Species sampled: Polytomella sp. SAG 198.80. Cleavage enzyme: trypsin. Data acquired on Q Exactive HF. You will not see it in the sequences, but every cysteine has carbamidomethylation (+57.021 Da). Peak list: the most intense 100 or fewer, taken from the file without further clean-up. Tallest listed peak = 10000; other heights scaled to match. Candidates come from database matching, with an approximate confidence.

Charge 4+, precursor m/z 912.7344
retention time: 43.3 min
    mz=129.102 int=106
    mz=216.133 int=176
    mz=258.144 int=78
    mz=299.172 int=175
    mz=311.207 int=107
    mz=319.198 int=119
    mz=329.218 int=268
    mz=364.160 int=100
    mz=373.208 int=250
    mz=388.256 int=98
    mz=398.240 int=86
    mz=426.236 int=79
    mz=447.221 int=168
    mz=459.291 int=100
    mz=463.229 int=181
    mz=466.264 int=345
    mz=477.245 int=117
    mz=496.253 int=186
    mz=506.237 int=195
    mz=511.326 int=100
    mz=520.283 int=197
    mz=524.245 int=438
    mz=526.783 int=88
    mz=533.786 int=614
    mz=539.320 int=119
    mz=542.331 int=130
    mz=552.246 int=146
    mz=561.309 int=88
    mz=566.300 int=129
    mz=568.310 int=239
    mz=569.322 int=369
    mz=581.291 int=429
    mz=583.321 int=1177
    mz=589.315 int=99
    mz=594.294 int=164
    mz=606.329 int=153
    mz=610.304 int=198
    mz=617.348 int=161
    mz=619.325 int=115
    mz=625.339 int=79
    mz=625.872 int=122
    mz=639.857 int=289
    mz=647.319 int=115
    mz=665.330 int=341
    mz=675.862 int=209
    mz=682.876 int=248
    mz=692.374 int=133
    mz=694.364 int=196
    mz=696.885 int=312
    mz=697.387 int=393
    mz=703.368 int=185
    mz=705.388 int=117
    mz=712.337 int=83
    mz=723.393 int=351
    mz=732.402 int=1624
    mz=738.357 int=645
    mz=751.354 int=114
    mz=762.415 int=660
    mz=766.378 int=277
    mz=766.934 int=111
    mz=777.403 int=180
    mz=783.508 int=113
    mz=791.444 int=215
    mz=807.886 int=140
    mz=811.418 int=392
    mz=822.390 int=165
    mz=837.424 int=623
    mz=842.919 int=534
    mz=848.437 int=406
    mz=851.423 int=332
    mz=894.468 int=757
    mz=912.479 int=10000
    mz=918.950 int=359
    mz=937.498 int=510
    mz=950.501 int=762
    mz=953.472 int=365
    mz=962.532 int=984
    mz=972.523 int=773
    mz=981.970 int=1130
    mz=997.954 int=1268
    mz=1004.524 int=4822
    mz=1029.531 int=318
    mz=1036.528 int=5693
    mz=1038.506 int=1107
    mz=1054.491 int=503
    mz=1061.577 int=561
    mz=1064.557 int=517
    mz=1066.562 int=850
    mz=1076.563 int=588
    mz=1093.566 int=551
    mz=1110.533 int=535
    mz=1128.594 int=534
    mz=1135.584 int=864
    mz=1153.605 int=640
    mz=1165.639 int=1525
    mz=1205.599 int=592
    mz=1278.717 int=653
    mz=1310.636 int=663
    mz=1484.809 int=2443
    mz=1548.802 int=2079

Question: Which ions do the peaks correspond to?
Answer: y3 +LQK 388.256, y4 +A 459.291, y5 +M(ox) 606.329, y6 +V 705.388, y7 +G 762.415, y9 +SI 962.532, y14 1548.802, y19++ 1036.528, y21++ +AL 1128.594, b2 +SK 216.133, b3 +I 329.218, b6 +PEH 692.374, b7 +V 791.444, b9 +FQ 1066.562, b9++ 533.786, b10 +V 1165.639, b10++ 583.321, b11 +I 1278.717, b11++ 639.857, b12++ +N 696.885, b13++ +A 732.402, y1-H2O 129.102, y2-NH3 258.144, y5-CH4SO 542.331, y14-CH4SO 1484.809, y19-CH4SO++ 1004.524, b3-H2O 311.207, b13-H2O++ 723.393, int(INA) 299.172, int(PEH) 364.160, int(VINA) 398.240, int(PEHV) 463.229, int(IPEH) 477.245, int(PTSTH) 524.245, int(PEHVFQ) 738.357, b12++ M+1 697.387

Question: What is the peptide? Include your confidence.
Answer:
1) SKIPEHVFQVINALPTSTHPM(ox)TQLSIGVM(ox)ALQK - 99%